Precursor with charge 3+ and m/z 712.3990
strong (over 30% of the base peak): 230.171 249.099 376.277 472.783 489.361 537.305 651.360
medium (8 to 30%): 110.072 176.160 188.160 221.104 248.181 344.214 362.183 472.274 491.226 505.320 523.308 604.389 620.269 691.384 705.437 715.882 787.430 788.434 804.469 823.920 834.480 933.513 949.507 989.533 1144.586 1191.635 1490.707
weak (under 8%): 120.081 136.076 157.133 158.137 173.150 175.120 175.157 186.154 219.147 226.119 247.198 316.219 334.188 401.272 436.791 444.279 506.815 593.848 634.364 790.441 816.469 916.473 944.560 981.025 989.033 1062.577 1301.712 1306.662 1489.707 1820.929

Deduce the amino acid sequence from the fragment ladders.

The neutral mass is 2134.175 Da for the 3+ precursor at m/z 712.3990.

Here is the y series, read from the C-terminus and starting from water plus a proton (19.018):
y1 376.277: +357.259 = K(+229.16)
y2 489.361: +113.084 = L/I
y3 604.389: +115.028 = D
y4 705.437: +101.048 = T
y5 834.480: +129.043 = E
y6 949.507: +115.027 = a mass that would fit D
y8 1191.635: +242.128 = a gap (could be E + L/I, in either order)
y9 1306.662: +115.027 = D
Subtracting the last y ion from MH+: 828.52 = an unassigned stretch

b ladder, read from the N-terminal end, beginning with a proton (1.007):
b1 344.214: +343.207 = N with the terminal +229.16
b2 472.274: +128.060 = Q
b4 944.560: +472.286 = a gap (could be D + K(+229.16), in either order)
b(n) 1301.712: +357.152 = an unassigned stretch

b 472.274 plus y 1306.662 differs from the neutral mass plus two protons by 357.25 = K(+229.16)

What the steps support is (tmt)-NQK(tmt)D(242.128 Da)(115.027 Da)ETDLK(tmt); they leave the rest open. L stands for leucine or isoleucine, which have the same mass.

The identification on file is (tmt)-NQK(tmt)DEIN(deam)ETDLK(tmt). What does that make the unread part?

242.128 Da is EI, whose residues add up to 242.127.
115.027 Da is N(deam), whose residues add up to 115.027.
Total: 2134.173 Da calculated, 2134.175 Da from the precursor.

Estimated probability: 0.99
Annotation: 230.171 tag ion | 489.361 y(2) | 376.277 y(1) | 472.783 b(4)++ | 651.360 b(7)++ | 537.305 b(5)++ | 823.920 b(10)++ | 834.480 y(5) | 344.214 b(1) | 949.507 y(6) | 705.437 y(4) | 604.389 y(3) | 715.882 b(8)++ | 1191.635 y(8) | 472.274 b(2) | 944.560 b(4) | 1301.712 b(7) | 1306.662 y(9) | 816.469 y(5)-H2O | 316.219 a(1) | 593.848 b(6)++ | 444.279 a(2)